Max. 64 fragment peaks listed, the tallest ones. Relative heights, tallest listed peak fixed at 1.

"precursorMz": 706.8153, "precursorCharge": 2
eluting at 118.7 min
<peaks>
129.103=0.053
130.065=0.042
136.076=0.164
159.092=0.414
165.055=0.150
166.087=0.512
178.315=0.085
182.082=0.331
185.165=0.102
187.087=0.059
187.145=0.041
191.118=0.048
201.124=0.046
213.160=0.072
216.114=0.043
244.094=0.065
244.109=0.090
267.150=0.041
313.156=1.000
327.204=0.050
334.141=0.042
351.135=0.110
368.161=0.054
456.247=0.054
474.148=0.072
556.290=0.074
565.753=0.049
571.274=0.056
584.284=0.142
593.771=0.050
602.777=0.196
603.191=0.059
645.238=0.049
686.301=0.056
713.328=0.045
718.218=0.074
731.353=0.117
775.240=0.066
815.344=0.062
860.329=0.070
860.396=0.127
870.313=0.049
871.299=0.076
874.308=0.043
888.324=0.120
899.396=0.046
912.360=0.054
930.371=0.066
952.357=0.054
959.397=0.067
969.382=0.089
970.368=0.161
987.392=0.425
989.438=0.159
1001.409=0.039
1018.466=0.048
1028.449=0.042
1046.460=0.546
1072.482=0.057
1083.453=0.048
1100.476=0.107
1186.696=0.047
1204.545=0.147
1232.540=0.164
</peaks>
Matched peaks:
- y1, 166.087
- a2, 185.165
- b2, 213.160
- y2, 313.156
- b3, 327.204
- b4, 456.247
- internal NEDD, 474.148
- b5, 571.274
- b6, 686.301
- b7, 815.344
- b8-H2O, 912.360
- b8, 930.371
- a9, 959.397
- b9-H2O, 969.382
- b9-NH3, 970.368
- b9, 987.392
- a10, 1072.482
- b10-NH3, 1083.453
- b10, 1100.476
Rank 1: IVNEDDEDGIFF (99%)
Mods: none
Formula: C63H89N13O24
Matched intensity: 40%
Cleavages seen: 10 of 11
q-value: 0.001
From protein: Protocadherin Fat 4 (FAT4, Q6V0I7)
Measured neutral mass: 1411.616 Da

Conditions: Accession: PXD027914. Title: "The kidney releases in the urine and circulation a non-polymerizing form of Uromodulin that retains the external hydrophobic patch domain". Biological source: Homo sapiens. Protease: chymotrypsin. How were the ions fragmented? By HCD.